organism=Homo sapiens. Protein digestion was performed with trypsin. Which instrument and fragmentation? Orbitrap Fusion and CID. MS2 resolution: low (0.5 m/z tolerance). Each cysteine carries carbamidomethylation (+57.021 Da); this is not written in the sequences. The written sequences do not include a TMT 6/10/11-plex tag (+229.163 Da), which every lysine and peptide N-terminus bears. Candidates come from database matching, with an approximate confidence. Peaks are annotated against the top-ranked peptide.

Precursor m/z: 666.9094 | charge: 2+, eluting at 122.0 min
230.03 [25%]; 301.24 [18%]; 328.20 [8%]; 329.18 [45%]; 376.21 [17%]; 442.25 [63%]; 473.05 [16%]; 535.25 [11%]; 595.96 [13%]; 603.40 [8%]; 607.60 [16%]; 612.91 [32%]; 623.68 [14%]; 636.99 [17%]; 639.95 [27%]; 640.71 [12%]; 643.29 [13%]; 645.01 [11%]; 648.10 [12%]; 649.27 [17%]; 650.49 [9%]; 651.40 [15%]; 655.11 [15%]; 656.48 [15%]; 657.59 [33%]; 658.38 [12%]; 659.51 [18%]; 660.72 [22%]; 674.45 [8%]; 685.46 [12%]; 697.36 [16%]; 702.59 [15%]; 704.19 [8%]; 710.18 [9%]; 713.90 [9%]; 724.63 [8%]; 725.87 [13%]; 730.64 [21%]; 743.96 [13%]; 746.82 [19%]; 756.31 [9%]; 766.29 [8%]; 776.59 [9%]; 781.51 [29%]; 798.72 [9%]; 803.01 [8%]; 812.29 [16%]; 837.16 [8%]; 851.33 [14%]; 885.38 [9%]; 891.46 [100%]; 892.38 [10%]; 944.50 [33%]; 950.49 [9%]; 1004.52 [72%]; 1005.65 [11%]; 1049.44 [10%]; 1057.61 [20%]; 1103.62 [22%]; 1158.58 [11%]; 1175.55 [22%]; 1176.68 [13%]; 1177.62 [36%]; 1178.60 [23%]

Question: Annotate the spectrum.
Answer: 301.24 is a1, 329.18 is b1, 442.25 is b2, 535.25 is y4-NH3, 657.59 is p-H2O^2, 781.51 is b5, 891.46 is y7, 892.38 is y7 iso1, 944.50 is b6, 1004.52 is y8, 1005.65 is y8 iso1, 1057.61 is b7, 1158.58 is b8

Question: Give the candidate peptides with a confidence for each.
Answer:
- VLPEIYLTR 99%

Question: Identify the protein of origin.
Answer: Plexin-D1 (PLXND1, Q9Y4D7), residues 1698 to 1706.

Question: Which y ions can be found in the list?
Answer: y7 and y8.

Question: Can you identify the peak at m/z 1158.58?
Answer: The ion b8 gives the peak at m/z 1158.58; it corresponds to the first 8 residues (VLPEIYLT), charge 1+.